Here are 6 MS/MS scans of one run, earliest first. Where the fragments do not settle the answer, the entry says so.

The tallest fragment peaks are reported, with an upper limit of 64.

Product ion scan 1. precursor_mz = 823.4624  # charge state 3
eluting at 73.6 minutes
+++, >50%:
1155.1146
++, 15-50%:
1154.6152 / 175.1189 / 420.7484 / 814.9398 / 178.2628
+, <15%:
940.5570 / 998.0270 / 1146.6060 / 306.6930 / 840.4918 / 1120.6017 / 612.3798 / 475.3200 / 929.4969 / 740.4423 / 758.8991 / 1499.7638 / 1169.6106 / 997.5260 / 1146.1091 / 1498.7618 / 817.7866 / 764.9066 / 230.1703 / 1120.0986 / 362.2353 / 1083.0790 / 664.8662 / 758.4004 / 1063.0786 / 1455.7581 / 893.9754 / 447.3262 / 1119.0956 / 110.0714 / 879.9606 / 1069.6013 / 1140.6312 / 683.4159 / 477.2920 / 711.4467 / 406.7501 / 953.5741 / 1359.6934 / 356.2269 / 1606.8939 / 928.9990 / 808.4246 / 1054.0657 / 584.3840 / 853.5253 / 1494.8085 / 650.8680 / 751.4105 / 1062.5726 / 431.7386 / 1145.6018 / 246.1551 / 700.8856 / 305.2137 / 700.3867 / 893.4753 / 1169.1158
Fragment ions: nothing assigned
Best match: no confident match

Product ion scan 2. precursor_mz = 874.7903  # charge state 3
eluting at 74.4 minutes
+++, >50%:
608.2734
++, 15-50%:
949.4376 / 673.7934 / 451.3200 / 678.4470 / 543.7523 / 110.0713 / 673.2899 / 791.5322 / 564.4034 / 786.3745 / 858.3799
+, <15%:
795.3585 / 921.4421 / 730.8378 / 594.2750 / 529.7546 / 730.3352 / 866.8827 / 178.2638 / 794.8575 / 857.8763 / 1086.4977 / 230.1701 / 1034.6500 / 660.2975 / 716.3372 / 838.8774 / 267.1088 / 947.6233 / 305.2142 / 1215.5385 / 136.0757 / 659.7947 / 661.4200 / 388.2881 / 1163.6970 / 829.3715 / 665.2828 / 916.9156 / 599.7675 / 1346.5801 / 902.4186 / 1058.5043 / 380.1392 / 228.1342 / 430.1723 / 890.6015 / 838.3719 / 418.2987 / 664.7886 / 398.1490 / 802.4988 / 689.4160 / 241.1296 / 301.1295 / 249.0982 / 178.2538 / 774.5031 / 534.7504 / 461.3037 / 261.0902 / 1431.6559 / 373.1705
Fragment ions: b10(2+) at 608.27; b8 at 949.44; b11(2+) at 673.79; y1 at 451.32; y3 at 678.45; b9(2+) at 543.75; imm H at 110.07; b6 at 673.29; y4 at 791.53; y2 at 564.40; b7 at 786.37; b15-18(2+)+i at 858.38; b13(2+)+i at 795.36; a8 at 921.44; b12(2+)+i at 730.84; b12(2+) at 730.34; b15(2+) at 866.88; b13(2+) at 794.86; b15-18(2+) at 857.88; b9 at 1086.50; y7 at 1034.65; int. HE at 267.11; y6 at 947.62; cleaved tag at 305.21; b10 at 1215.54; imm Y at 136.08; y3-17 at 661.42; y8 at 1163.70; b14-18(2+) at 829.37; b11-17(2+) at 665.28; b11 at 1346.58; a9 at 1058.50; int. HEM-18 at 380.14; int. IN at 228.13; int. YHE at 430.17; y5 at 890.60; b14(2+) at 838.37; b11-18(2+) at 664.79; int. HEM at 398.15; b2-17 at 241.13; int. YH at 301.13; int. HE-18 at 249.10; y4-17 at 774.50; b9-18(2+) at 534.75; int. EM at 261.09; int. ESGV at 373.17
Best match: TREGNDLYHEMIESGVINLK(tmtpro) (prob. 0.99)
Modified residues: a TMTpro tag on K20
Precursor mass error: +1.8 ppm
Species: Mus musculus

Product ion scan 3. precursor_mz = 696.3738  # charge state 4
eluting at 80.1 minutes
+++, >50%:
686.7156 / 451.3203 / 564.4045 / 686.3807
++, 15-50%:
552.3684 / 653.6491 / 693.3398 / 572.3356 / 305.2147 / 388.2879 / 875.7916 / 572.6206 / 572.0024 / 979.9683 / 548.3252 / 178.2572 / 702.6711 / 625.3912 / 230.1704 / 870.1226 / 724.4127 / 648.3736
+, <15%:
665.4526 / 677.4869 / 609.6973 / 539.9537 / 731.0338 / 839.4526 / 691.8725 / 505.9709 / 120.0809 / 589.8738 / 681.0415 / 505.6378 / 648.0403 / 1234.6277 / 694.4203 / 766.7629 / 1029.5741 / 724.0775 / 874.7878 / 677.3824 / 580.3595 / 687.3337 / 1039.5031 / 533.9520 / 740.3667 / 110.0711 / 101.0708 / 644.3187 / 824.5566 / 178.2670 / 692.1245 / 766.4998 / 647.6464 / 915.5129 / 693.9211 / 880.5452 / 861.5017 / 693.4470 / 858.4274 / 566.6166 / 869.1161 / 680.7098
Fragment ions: y1 at 451.32; y2 at 564.40; cleaved tag at 305.21; b11(2+) at 979.97; y3 at 677.49; b9(2+) at 839.45; parent-18(4+) at 691.87; imm F at 120.08; y4 at 824.56; parent-17(4+) at 692.12
Best match: (tmtpro)-SIYGEK(tmtpro)FEDENFILK(tmtpro) plus a calcium ion in place of two protons (+37.947 Da), site not determined (prob. 0.40)

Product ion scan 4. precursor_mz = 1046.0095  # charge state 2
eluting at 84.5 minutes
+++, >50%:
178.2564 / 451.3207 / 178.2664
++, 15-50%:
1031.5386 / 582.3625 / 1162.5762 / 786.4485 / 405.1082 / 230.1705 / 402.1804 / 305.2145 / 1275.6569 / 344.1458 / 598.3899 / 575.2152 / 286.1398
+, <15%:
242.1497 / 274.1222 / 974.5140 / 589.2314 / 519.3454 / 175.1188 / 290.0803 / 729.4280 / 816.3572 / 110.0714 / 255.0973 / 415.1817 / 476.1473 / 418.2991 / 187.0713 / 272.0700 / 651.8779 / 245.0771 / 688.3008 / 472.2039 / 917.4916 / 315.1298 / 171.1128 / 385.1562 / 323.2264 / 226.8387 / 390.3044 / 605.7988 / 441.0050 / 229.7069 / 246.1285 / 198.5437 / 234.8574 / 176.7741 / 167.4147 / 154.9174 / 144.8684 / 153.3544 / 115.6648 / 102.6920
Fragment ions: y1 at 451.32; y7 at 1031.54; y2 at 582.36; y8 at 1162.58; y4 at 786.45; int. DEC(cam) at 405.11; int. C(cam)IQ at 402.18; cleaved tag at 305.21; y9 at 1275.66; b5 at 575.22; b3 at 286.14; y6 at 974.51; y3 at 729.43; b7 at 816.36; b4 at 415.18; int. ADEC(cam) at 476.15; b6 at 688.30; y5 at 917.49; b2 at 171.11
Best match: VADEC(cam)IQIMGGMGFMK(tmtpro) (prob. 0.99)
Modified residues: carbamidomethylation on C5 and a TMTpro tag on K16
Precursor mass error: +2.4 ppm
Species: Mus musculus

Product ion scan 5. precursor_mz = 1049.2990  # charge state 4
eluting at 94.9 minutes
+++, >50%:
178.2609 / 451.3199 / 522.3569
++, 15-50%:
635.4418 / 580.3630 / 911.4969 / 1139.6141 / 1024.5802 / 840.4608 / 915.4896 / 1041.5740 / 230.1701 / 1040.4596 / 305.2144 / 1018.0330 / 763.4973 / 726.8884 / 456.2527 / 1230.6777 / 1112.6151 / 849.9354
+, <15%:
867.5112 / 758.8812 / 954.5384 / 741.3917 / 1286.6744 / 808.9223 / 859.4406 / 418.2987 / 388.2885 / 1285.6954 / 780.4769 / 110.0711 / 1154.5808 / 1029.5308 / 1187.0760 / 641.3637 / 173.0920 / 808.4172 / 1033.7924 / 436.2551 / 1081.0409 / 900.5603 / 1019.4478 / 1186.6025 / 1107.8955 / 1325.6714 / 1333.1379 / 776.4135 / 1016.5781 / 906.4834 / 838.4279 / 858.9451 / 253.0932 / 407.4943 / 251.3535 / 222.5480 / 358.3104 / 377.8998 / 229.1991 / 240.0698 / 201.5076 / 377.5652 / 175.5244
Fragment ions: y1 at 451.32; y2 at 522.36; y3 at 635.44; b11(2+) at 915.49; cleaved tag at 305.21; y4 at 763.50; b10-18(2+) at 849.94; b8(2+) at 758.88; b9(2+)+i at 808.92; b10(2+)+i at 859.44; imm H at 110.07; b9(2+) at 808.42; b1 at 436.26; y5 at 900.56; b11-18(2+) at 906.48; b10(2+) at 858.95
Best match: (tmtpro)-MM(ox)VDK(tmtpro)DGDVTITNDGATILSMMDVDHQIAK(tmtpro) isolated at M+1 (prob. 0.65) or (tmtpro)-MM(ox)VDK(tmtpro)DGDVTITN(deam)DGATILSMMDVDHQIAK(tmtpro) (prob. 0.15) or (tmtpro)-M(ox)MVDK(tmtpro)DGDVTITNDGATILSMMDVDHQIAK(tmtpro) isolated at M+1 (prob. 0.10)
Species: Mus musculus

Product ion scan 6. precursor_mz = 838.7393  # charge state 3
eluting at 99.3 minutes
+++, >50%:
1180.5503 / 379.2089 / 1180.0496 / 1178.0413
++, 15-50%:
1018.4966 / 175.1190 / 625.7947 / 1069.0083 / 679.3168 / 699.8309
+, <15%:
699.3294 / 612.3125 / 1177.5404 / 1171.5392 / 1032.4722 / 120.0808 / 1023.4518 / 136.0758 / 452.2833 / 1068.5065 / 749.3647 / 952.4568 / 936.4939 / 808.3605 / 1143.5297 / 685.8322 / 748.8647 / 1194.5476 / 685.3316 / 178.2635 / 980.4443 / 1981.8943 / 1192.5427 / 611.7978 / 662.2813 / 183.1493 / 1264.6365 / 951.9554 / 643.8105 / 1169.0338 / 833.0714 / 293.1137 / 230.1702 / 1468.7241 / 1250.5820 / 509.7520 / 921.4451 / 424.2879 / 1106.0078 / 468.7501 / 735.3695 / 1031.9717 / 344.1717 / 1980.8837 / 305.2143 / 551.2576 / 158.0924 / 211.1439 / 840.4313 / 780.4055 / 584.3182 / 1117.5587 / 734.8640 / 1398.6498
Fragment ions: y3 at 379.21; y9 at 1018.50; y1 at 175.12; y6 at 679.32; y12-18(2+)+i at 699.83; y12-18(2+) at 699.33; b2 at 612.31; imm F at 120.08; y18-17(2+) at 1023.45; imm Y at 136.08; b1 at 452.28; y17(2+)+i at 952.46; b6 at 936.49; y7 at 808.36; int. PL-28 at 183.15; y11 at 1264.64; y17(2+) at 951.96; parent-17(3+) at 833.07; b8 at 1250.58; y9(2+) at 509.75; y8 at 921.45; a1 at 424.29; y18(2+) at 1031.97; cleaved tag at 305.21; y5 at 551.26; y1-17 at 158.09; int. PL at 211.14; b4 at 780.41; a2 at 584.32; y10 at 1117.56
Best match: (tmtpro)-FC(cam)PAGVYEFVPLEQGDGFR + a sodium ion in place of a proton (+21.982 Da) (site open) (prob. 0.90)
Species: Mus musculus

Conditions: The sample originates from Mus musculus. Recorded for this sample: material: heart. The protease used was trypsin. Instrument used: Orbitrap Fusion Lumos. Fragmentation used: HCD.